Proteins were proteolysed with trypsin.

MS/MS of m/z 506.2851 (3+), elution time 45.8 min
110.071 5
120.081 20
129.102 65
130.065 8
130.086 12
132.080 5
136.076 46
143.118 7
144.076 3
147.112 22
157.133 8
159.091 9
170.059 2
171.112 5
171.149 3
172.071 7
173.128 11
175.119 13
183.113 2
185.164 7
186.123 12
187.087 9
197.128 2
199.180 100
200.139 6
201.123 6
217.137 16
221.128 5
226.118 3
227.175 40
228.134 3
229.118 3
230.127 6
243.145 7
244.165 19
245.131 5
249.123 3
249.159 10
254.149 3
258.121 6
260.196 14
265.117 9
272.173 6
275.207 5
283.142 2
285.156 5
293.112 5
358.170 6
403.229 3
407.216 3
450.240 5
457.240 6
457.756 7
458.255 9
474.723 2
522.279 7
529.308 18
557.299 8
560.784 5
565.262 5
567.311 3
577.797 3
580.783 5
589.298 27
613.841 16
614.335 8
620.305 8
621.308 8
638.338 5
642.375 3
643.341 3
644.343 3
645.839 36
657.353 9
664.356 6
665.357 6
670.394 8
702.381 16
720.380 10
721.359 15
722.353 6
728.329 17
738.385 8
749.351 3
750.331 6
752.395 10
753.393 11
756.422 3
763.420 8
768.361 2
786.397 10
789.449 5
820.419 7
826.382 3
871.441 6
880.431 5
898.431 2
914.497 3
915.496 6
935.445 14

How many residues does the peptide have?
The peptide has 14 residues.

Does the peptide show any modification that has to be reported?
Yes, this peptide carries oxidation on M11.

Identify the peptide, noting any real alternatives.
ILIGGKDVTTM(ox)QPK
Conf.: 99%
Also possible: none close

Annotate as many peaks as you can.
a2	199.180
y1-H2O	129.102
b2	227.175
y12²⁺	645.839
y11²⁺	589.298
y1	147.112
y2	244.165
y13²⁺	702.381
y12-CH4SO²⁺	613.841
y6	721.359
y8	935.445
y1-NH3	130.086
y6-CH4SO	657.353
y11-CH4SO²⁺	557.299
y5	620.305
y7	820.419
internal-GGK	243.145
internal-GGKD	358.170
y10²⁺	560.784
y11-NH3²⁺	580.783
y7-CH4SO	756.422
internal-IGG	228.134

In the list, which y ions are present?
y1, y2, y5, y6, y7, y8, y10, y11, y12 and y13.

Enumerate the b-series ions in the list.
b2.

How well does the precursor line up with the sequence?
Calculated m/z: 506.2850; error: +0.3 ppm.

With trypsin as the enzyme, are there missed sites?
Yes, 1: after K6.